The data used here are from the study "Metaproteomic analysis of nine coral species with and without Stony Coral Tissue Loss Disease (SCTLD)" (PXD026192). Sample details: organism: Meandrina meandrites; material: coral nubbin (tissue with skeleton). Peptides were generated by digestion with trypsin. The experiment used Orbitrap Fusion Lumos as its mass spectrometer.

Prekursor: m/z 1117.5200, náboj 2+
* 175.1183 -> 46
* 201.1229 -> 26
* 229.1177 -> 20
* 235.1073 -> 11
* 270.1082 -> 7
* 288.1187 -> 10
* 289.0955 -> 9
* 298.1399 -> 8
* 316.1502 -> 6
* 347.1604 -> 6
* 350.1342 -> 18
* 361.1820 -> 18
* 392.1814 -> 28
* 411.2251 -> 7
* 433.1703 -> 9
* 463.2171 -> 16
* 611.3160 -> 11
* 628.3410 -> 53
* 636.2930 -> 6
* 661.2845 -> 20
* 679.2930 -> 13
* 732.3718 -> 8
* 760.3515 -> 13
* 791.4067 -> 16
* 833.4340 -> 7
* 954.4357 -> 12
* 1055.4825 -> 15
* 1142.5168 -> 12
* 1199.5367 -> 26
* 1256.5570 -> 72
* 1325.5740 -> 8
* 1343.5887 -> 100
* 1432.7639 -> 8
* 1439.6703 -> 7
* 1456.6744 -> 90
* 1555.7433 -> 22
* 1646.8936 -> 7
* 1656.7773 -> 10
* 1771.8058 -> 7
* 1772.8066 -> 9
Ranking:
1) DLYAN[Deamidated]TVLSGGSTM[Oxidation]YPGISDR (0.85)
2) DLYAN[Deamidated]TVLSGGSTMYP[Oxidation]GISDR (0.15)
The site of the modification is ambiguous.
Mass error: +2.0 ppm; Bonds covered: 13 of 20; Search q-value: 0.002; Observed mass: 2233.025 Da
Peak assignments for the leading candidate:
175.1183,y1
201.1229,a2
229.1177,b2
235.1073,YA internal
270.1082,AN[Deamidated]T-H2O internal
288.1187,AN[Deamidated]T internal
298.1399,N[Deamidated]TV-H2O internal
316.1502,N[Deamidated]TV internal
350.1342,YAN[Deamidated] internal
392.1814,b3
463.2171,b4
661.2845,b6-H2O
679.2930,b6
760.3515,b7-H2O
954.4357,y8
1055.4825,y9
1142.5168,y10
1199.5367,y11
1256.5570,y12
1325.5740,y13-H2O
1343.5887,y13
1456.6744,y14
1555.7433,y15
1656.7773,y16
1771.8058,y17
1772.8066,y17 iso1